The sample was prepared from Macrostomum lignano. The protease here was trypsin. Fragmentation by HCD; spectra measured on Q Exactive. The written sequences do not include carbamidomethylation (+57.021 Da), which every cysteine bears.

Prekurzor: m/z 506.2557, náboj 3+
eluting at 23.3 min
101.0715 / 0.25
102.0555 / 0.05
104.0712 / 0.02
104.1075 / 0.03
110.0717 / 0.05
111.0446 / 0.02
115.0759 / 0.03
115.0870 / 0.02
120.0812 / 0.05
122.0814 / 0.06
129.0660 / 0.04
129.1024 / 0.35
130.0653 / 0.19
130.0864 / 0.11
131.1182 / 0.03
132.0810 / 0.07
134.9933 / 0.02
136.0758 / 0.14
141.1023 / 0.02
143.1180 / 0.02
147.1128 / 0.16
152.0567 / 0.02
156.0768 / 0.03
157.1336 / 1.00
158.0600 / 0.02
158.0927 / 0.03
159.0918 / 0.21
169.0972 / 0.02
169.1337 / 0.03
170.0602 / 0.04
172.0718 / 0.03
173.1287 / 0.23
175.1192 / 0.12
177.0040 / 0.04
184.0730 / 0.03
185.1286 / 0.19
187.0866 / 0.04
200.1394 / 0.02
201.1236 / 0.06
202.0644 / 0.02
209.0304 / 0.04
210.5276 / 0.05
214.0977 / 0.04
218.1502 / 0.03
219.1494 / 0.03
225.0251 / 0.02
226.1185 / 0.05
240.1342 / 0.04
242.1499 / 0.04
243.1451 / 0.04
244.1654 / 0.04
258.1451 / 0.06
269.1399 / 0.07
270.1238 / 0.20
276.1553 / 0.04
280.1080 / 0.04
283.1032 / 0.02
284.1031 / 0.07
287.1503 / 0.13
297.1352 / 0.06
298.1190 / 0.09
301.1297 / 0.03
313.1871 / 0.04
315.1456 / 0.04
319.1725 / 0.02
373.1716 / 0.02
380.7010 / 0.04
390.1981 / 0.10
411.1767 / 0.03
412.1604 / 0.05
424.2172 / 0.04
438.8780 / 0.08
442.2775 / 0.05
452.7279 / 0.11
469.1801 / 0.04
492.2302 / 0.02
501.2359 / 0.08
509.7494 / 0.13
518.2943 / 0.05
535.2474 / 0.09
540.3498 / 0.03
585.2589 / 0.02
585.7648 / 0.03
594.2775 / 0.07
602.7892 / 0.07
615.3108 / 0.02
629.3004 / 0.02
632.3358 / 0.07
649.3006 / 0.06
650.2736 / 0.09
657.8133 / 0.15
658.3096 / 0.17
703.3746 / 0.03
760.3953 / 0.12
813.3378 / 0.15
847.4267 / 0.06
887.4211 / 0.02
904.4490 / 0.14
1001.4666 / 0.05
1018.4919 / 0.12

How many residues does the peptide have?
Number of residues: 14.

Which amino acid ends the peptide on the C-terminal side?
K (lysine).

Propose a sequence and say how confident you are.
AIQWNGSGANKNEK
Estimated confidence: almost certain, 99%
Not ruled out: none close

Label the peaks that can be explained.
101.0715: imm. Q; 102.0555: imm. E; 129.0660: int. GA; 129.1024: y1-H2O; 130.0864: y1-NH3; 147.1128: y1; 157.1336: a2; 159.0918: imm. W; 172.0718: int. NG; 185.1286: b2; 187.0866: y3-NH3^2; 242.1499: int. IQ; 243.1451: int. NK; 258.1451: y2-H2O; 276.1553: y2; 287.1503: int. QW-CO; 301.1297: int. WN; 313.1871: b3; 315.1456: int. QW; 373.1716: y3-NH3; 380.7010: y7^2; 390.1981: y3; 424.2172: y8^2; 452.7279: y9^2; 501.2359: y10-NH3^2; 509.7494: y10^2; 518.2943: y4; 594.2775: y11-NH3^2; 602.7892: y11^2; 615.3108: y5-NH3; 632.3358: y5; 657.8133: y12-H2O^2; 658.3096: y12-NH3^2; 703.3746: y6; 760.3953: y7; 847.4267: y8; 887.4211: y9-NH3; 904.4490: y9; 1001.4666: y10-NH3; 1018.4919: y10

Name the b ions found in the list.
b2 and b3.